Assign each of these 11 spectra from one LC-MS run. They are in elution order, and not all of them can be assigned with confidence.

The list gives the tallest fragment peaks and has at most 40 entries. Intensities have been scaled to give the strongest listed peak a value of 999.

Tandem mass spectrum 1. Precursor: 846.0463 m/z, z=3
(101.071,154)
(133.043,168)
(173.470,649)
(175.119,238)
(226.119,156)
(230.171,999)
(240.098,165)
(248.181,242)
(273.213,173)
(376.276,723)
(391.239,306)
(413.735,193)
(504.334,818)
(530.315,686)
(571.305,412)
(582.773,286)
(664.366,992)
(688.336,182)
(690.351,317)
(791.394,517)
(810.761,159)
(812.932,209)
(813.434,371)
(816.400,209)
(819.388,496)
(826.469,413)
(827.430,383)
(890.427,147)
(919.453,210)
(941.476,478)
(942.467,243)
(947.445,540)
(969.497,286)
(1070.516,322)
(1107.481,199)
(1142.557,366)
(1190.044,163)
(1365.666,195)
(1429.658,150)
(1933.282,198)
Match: K[TMT6plex]GDC[Carbamidomethyl]EQC[Carbamidomethyl]SSGQENYC[Carbamidomethyl]QK[TMT6plex] 98%
Mods: a TMT 6/10/11-plex tag on K1, carbamidomethylation on C4, carbamidomethylation on C7, carbamidomethylation on C15 and a TMT 6/10/11-plex tag on K17 | Calculated mass: 2535.1194 Da | Cleavages seen: 11 of 16
Matched peaks: 101.071 imm. Q, 133.043 imm. C(cam), 230.171 cleaved tag, 376.276 y1, 504.334 y2, 530.315 b3, 664.366 y3, 690.351 b4, 791.394 a5, 819.388 b5, 827.430 y4, 919.453 a6, 941.476 y5, 947.445 b6, 1070.516 y6, 1107.481 b7, 1429.658 y10

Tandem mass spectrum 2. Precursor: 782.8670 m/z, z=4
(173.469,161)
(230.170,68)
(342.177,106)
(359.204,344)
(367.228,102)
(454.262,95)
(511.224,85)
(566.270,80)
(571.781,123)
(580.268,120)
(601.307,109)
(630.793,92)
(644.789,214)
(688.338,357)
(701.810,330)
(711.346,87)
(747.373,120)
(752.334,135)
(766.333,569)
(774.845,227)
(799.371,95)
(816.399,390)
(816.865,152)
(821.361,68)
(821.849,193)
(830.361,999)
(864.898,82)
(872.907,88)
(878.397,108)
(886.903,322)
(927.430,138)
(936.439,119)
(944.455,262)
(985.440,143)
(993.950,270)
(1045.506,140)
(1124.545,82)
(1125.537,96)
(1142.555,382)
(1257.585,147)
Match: [TMT6plex]-HSPC[Carbamidomethyl]S[Dehydrated]QNHENEQLVDPTQQSNQPSR 85%
Mods: a TMT 6/10/11-plex tag on the N-terminus, carbamidomethylation on C4 and dehydration on S5 | Calculated mass: 3127.4329 Da | Cleavages seen: 18 of 24
Matched peaks: 230.170 cleaved tag, 342.177 y3-17, 359.204 y3, 367.228 b1, 454.262 b2, 511.224 b11^3, 571.781 y10^2, 580.268 b8^2, 601.307 y5, 644.789 b9^2, 688.338 y6, 701.810 b10^2, 711.346 b4, 766.333 b11^2, 799.371 y7-17, 816.399 y7, 821.361 b12-18^2, 821.849 b12-17^2, 830.361 b12^2, 878.397 b13-17^2, 886.903 b13^2, 927.430 y8-17, 936.439 b14^2, 944.455 y8, 985.440 b24^3, 993.950 b15^2, 1045.506 y9, 1124.545 y10-18, 1125.537 y10-17, 1142.555 y10, 1257.585 y11

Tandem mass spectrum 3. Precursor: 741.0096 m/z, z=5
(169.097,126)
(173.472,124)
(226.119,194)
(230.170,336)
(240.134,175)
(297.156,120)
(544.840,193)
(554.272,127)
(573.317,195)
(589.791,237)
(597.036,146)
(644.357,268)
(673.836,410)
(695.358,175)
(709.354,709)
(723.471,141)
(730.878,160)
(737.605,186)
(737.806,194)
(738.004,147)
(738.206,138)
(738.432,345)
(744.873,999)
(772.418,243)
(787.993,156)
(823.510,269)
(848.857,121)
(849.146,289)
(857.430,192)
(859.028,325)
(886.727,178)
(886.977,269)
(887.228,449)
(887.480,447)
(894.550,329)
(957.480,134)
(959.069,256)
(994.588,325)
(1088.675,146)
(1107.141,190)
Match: no peptide assigned

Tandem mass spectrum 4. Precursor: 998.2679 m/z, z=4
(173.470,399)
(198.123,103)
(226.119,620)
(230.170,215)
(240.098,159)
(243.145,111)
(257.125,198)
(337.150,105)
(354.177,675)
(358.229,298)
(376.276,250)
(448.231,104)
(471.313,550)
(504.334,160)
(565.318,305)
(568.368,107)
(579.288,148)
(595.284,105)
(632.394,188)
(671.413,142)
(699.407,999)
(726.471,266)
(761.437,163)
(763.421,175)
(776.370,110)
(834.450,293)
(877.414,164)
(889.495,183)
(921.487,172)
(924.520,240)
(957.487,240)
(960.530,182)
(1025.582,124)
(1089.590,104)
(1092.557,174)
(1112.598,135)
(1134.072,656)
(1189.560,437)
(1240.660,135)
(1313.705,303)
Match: unidentified

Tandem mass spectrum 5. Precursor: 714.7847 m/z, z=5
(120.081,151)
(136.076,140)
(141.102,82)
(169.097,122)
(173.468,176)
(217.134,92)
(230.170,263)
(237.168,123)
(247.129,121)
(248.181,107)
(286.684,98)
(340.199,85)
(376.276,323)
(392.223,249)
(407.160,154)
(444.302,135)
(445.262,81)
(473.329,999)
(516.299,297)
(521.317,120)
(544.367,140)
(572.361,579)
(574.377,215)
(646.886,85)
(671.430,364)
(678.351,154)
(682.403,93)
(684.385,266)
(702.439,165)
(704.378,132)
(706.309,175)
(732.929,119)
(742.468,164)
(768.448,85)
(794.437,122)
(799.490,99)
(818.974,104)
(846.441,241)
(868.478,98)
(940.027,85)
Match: [TMT6plex]-NTTSAPENSSSTTLPPPSTAPTVPITNSNPK[TMT6plex] as its M+3 isotope 50% or [TMT6plex]-NTTSAPENSSSTTLPPPSTAPTVPITNSN[Deamidated]PK[TMT6plex] as its M+2 isotope 5%
Either deamidation, or the instrument picked a heavier isotope.
Matched peaks, assuming the first: 230.170 cleaved tag, 237.168 y2^2, 376.276 y1, 445.262 b2, 473.329 y2, 704.378 b5, 868.478 y15-17^2

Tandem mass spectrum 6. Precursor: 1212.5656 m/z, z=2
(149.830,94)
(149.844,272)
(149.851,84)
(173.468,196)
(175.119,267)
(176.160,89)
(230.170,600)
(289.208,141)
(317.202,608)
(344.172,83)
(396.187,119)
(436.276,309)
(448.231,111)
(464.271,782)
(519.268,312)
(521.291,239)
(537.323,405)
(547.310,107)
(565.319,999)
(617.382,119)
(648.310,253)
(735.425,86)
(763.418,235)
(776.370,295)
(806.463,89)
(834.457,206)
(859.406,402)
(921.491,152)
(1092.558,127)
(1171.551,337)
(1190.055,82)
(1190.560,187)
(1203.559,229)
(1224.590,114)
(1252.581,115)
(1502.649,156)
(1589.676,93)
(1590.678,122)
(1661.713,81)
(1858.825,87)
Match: [TMT6plex]-SFTPTASGNC[Carbamidomethyl]PSQ[Ammonia-loss]TQEASWR 60% or [TMT6plex]-SFTPTASGNC[Carbamidomethyl]PSQTQ[Ammonia-loss]EASWR 10%
Positional isomers that this scan does not fully resolve.
Matched peaks, assuming the first: 175.119 y1, 230.170 cleaved tag, 289.208 a1, 317.202 b1, 344.172 y2-17, 436.276 a2, 448.231 y3, 464.271 b2, 519.268 y4, 537.323 a3, 547.310 b3-18, 565.319 b3, 648.310 y5, 735.425 a5, 763.418 b5, 776.370 y6, 806.463 a6, 834.457 b6, 859.406 y7-18, 921.491 b7, 1092.558 b9, 1203.559 precursor-18^2, 1224.590 a10, 1252.581 b10, 1661.713 y15

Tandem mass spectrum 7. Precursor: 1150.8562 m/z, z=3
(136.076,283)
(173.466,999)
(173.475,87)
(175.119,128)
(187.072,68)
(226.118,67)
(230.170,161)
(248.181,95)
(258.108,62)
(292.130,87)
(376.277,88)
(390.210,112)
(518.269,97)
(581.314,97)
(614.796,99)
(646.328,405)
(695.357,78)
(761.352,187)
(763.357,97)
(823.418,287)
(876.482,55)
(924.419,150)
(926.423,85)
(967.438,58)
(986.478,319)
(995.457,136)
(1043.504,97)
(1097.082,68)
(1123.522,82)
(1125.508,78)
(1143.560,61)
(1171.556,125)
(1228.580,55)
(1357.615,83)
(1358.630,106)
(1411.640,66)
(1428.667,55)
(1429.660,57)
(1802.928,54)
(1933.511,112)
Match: [TMT6plex]-TSYNQYGQGEAASYYQSAQQAYN[Deamidated]QQSQR as its M+1 isotope 85%
Mods: a TMT 6/10/11-plex tag on the N-terminus and deamidation on N23 | Calculated mass: 3448.5395 Da | Cleavages seen: 17 of 27
Matched peaks: 136.076 imm. Y, 175.119 y1, 187.072 internal GE, 230.170 cleaved tag, 258.108 internal GEA, 292.130 internal QY, 390.210 y3, 518.269 y4, 581.314 b3, 646.328 y5, 695.357 b4, 761.352 y6, 823.418 b5, 924.419 y7, 986.478 b6, 995.457 y8, 1043.504 b7, 1123.522 y9, 1143.560 a8, 1171.556 b8, 1228.580 b9, 1357.615 b10, 1411.640 b11-17, 1428.667 b11, 1429.660 b11 isotope

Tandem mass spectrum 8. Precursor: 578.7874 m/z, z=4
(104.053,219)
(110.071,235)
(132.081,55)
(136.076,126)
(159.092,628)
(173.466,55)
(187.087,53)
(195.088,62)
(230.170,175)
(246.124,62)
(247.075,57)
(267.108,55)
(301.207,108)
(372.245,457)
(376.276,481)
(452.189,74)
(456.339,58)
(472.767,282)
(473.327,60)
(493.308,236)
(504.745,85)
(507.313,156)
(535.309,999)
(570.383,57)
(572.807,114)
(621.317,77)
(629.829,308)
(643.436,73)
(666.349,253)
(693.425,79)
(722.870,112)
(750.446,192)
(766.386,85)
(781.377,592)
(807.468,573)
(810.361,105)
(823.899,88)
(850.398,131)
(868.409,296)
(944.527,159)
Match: [TMT6plex]-AAYMDSWNAEHGGISN[Deamidated]K[TMT6plex] as its M+2 isotope 80% or [TMT6plex]-AAYMDSWNAEHGGISNK[TMT6plex] as its M+3 isotope 5% or [TMT6plex]-AAYMDSWN[Deamidated]AEHGGISNK[TMT6plex] as its M+2 isotope 5%
Either deamidation, or the instrument picked a heavier isotope.
Matched peaks, assuming the first: 104.053 imm. M, 110.071 imm. H, 136.076 imm. Y, 159.092 imm. W, 195.088 internal HG, 230.170 cleaved tag, 247.075 internal MD, 267.108 internal EH, 301.207 b1, 372.245 b2, 376.276 y1, 452.189 internal NAEH, 507.313 a3, 535.309 b3, 666.349 b4, 781.377 b5, 810.361 b13^2, 850.398 b6-18, 868.409 b6

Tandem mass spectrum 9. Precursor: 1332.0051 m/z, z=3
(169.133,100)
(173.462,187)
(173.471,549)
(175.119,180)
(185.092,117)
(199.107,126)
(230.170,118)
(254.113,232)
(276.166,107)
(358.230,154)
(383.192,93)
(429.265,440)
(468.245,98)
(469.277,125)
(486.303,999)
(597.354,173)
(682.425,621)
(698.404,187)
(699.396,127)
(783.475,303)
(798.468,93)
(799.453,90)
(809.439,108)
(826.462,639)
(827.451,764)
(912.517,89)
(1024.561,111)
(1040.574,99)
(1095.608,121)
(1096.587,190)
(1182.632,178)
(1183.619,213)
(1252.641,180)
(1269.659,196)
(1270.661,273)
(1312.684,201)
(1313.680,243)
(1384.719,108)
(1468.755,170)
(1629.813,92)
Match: [TMT6plex]-QAPATQPTASSPTPSSITSPVEGSTAGSQ[Deamidated]QETPVPLTR 80%
Matched peaks: 175.119 y1, 185.092 internal SP, 199.107 internal PT, 230.170 cleaved tag, 276.166 y2, 358.230 b1, 383.192 internal SPTP, 429.265 b2, 469.277 y4-17, 486.303 y4, 597.354 b4, 682.425 y6, 698.404 b5, 783.475 y7, 798.468 a6, 809.439 b6-17, 826.462 b6, 912.517 y8, 1024.561 b8, 1040.574 y9, 1095.608 b9, 1182.632 b10, 1252.641 b11-17, 1269.659 b11, 1270.661 b11 isotope, 1313.680 y12, 1384.719 y13, 1629.813 y16

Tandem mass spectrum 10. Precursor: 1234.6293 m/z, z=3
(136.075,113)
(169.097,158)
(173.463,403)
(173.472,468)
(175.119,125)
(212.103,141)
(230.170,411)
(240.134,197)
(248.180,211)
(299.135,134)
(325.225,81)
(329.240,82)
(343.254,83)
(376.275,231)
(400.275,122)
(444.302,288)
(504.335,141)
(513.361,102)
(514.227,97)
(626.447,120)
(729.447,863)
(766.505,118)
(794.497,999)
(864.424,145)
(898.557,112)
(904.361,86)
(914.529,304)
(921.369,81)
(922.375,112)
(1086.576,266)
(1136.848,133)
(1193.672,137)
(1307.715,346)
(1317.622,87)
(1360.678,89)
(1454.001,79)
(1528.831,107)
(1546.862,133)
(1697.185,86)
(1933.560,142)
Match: [TMT6plex]-LTPPGVPNSTNPAAIYGTTSSSGTN[Deamidated]GN[Deamidated]GQPQQK[TMT6plex] 65% or [TMT6plex]-LTPPGVPNSTNPAAIYGTTSSSGTNGN[Deamidated]GQPQQK[TMT6plex] as its M+1 isotope 10%
Either deamidation, or the instrument picked a heavier isotope.
Matched peaks, assuming the first: 136.075 imm. Y, 169.097 internal PA, 212.103 internal PN, 230.170 cleaved tag, 240.134 internal PAA, 299.135 internal PNS, 343.254 b1, 376.275 y1, 444.302 b2, 504.335 y2, 513.361 a3, 514.227 internal PNSTN, 729.447 y4, 766.505 a6, 794.497 b6, 914.529 y6, 1086.576 y8, 1193.672 b10, 1307.715 b11, 1528.831 b14-18

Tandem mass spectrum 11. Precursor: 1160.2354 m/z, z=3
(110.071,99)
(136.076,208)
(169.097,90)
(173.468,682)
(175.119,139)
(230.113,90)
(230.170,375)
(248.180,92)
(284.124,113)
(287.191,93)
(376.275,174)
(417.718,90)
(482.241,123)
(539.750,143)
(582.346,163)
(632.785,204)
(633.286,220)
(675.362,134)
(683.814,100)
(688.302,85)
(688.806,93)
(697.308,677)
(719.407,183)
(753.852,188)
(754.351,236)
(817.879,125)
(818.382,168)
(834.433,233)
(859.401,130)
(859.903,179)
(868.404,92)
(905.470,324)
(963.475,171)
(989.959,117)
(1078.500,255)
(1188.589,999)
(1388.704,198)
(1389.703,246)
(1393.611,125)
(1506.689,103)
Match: [TMT6plex]-GPPTHDEN[Deamidated]GEEIQTQNISIPADMVGC[Carbamidomethyl]IIGR 99%
Mods: a TMT 6/10/11-plex tag on the N-terminus, deamidation on N8 and carbamidomethylation on C26 | Calculated mass: 3477.6707 Da | Cleavages seen: 16 of 29
Matched peaks: 110.071 imm. H, 169.097 internal PA, 175.119 y1, 230.113 internal QT, 230.170 cleaved tag, 284.124 internal PAD, 287.191 b1, 417.718 b6^2, 482.241 b7^2, 539.750 b8^2, 582.346 b4, 632.785 b10^2, 633.286 b10^2 isotope, 675.362 y6, 688.302 b11-18^2, 688.806 b11-18^2 isotope, 697.308 b11^2, 719.407 b5, 753.852 b12^2, 754.351 b12^2 isotope, 817.879 b13^2, 818.382 b13^2 isotope, 834.433 b6, 859.401 b14-18^2, 859.903 b14-18^2 isotope, 868.404 b14^2, 905.470 y8, 963.475 b7, 1078.500 b8, 1188.589 y11, 1388.704 y13, 1389.703 y13 isotope, 1393.611 b11, 1506.689 b12

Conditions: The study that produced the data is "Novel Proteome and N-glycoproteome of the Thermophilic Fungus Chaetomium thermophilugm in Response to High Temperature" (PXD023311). This sample is of Thermochaetoides thermophila origin. Sample details: strain: CGMCC 3.17990; material: mycelium; medium: CCM medium; time: 3 days growth; temperature: 30, 50 and 55 °C mixed in one TMT set; fraction: 4. The digestion used trypsin. The fragmentation method was HCD, and the measurements were made on Q Exactive Plus.